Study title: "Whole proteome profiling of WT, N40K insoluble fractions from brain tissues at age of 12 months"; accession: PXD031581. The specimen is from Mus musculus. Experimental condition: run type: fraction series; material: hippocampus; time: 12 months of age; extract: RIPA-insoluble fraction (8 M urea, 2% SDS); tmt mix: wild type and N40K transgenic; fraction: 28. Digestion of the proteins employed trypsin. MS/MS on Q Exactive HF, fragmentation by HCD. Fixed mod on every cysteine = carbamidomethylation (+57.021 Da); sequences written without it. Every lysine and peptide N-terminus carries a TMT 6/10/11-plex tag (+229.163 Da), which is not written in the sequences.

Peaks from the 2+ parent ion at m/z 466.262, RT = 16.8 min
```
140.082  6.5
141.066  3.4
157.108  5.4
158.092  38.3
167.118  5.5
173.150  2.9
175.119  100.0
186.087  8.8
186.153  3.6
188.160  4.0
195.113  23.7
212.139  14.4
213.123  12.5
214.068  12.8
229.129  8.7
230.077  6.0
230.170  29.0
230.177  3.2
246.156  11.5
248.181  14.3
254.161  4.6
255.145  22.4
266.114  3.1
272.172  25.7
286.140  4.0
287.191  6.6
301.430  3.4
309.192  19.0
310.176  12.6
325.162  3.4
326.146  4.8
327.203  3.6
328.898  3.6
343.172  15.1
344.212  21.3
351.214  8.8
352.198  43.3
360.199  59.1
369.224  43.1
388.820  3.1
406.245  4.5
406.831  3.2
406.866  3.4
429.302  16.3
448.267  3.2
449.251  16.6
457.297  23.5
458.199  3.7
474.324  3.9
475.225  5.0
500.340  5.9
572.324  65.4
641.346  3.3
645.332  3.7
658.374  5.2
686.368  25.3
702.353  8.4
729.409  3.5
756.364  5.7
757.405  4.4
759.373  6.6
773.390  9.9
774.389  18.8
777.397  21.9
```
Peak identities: y1-H2O at 157.11, y1-NH3 at 158.09, y1 at 175.12, internal NA at 186.09, y2-NH3 at 229.13, internal DN at 230.08, intact tag at 230.17, y2 at 246.16, internal GLD at 286.14, b1 at 287.19, y3-NH3 at 343.17, b2 at 344.21, y3 at 360.20, a3 at 429.30, b3 at 457.30, y4-NH3 at 458.20, y4 at 475.23, b4 at 572.32, y6 at 645.33, a5 at 658.37, b5 at 686.37, a6 at 729.41, b6 at 757.41
Peptide: GGLDNAR [99%]
Monoisotopic mass: 930.5086 Da
Share of listed intensity explained: 52%
Bonds covered: 6 of 6
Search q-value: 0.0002
Species: Mus musculus
Precursor neutral mass: 930.509 Da